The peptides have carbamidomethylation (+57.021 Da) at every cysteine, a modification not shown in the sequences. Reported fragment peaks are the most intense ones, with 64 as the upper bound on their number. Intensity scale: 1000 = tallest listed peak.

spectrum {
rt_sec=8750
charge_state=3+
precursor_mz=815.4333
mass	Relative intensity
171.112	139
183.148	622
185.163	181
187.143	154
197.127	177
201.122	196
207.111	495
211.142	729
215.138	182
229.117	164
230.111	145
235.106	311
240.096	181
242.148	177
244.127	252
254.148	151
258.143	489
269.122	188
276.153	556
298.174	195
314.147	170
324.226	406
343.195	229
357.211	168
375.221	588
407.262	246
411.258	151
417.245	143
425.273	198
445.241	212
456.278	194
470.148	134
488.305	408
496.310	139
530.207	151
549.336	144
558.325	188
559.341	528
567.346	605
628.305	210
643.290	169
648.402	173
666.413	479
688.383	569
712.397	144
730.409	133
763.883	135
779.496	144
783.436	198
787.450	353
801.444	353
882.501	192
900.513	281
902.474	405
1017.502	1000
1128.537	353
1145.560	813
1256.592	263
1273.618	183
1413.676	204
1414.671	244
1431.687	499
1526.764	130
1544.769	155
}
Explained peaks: 276.15 -> y2; 375.22 -> y3; 488.31 -> y4; 559.34 -> y5; 688.38 -> y6; 787.45 -> y7; 902.47 -> y8; 1017.50 -> y9; 1145.56 -> y10; 1273.62 -> y11; 1431.69 -> y13; 1544.77 -> y14; 235.11 -> b2; 445.24 -> b4; 558.33 -> b5; 730.41 -> b7; 801.44 -> b8; 900.51 -> b9; 258.14 -> y2-H2O; 357.21 -> y3-H2O; 1128.54 -> y10-NH3; 1256.59 -> y11-NH3; 628.31 -> y11-H2O^2+; 1413.68 -> y13-H2O; 1414.67 -> y13-NH3; 1526.76 -> y14-H2O; 763.88 -> y14-H2O^2+; 314.15 -> b3-H2O; 712.40 -> b7-H2O; 783.44 -> b8-H2O; 882.50 -> b9-H2O; 207.11 -> a2; 417.25 -> a4; 171.11 -> int AV; 183.15 -> int PL-CO; 187.14 -> int LT-CO; 197.13 -> int LT-H2O; 201.12 -> int VE-CO; 211.14 -> int PL; 215.14 -> int LT; 229.12 -> int VE; 230.11 -> int TQ; 242.15 -> int AAV; 244.13 -> int TAA; 298.17 -> int SPL; 324.23 -> int PLL; 343.20 -> int TAAV; 411.26 -> int SPLL; 425.27 -> int PLLT; 496.31 -> int PLLTA; 567.35 -> int PLLTAA
Assignment: FSPLLTAAVLGTQQDDVEALVEK
Probability correct: 99%
Elemental formula: C109H178N26O37; Theoretical neutral mass: 2443.2846 Da; Error: -2.7 ppm; Explained intensity: 86%; Cleavages seen: 17 of 22; Protein match: Pyridoxal-dependent decarboxylase domain-containing protein 1 (PDXDC1, A0A671V460); Neutral mass: 2443.278 Da

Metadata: Sample origin: Sparus aurata. Conditions of this sample: material: skin mucus; treatment: hypoxia. The peptides come from proteins digested with trypsin. Acquisition instrument: Q Exactive.